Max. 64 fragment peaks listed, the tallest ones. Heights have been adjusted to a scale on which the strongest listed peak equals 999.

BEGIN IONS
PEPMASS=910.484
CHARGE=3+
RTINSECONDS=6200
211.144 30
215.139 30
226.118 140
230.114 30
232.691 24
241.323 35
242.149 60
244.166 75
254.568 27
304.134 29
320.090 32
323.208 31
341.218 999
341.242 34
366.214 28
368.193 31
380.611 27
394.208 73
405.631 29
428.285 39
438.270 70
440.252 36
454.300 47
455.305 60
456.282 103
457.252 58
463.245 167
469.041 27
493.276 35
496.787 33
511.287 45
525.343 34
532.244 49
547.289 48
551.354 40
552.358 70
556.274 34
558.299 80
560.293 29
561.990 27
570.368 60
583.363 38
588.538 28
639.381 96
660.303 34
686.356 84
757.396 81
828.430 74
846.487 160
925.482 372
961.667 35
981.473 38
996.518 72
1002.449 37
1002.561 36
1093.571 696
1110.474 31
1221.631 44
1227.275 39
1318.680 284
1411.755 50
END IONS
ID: LQDGM(ox)VIKPLSAAAPGAPAPAAQTPNAR
Posterior probability: 0.90
Mods: oxidation on M5
Molecular formula: C118H197N35O37S
Calculated mass: 2728.4330 Da
Matched intensity: 50%
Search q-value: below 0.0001
Taxon: Chlorobaculum tepidum
Fragment ions: {"int(PL)": 211.144, "int(APG)": 226.118, "int(QT)": 230.114, "b2": 242.149, "int(GM(ox)V)": 304.134, "int(DGM(ox))": 320.090, "int(PAAQ)": 368.193, "int(PGAPA)": 394.208, "int(PLSAA)": 440.252, "y4": 457.252, "y9^2+": 463.245, "int(PLSAAA)": 511.287, "y11^2+": 547.289, "y5": 558.299, "b6": 660.303, "y6": 686.356, "y7": 757.396, "y8": 828.430, "y9": 925.482, "y10": 996.518, "y11": 1093.571, "y13": 1221.631, "y14": 1318.680, "b14": 1411.755}

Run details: Sample species: Chlorobaculum tepidum TLS. The sample: material: whole cell lysate; time: 20 hours post incubation. The protein sample was treated with trypsin for digestion. Fragmentation type: HCD.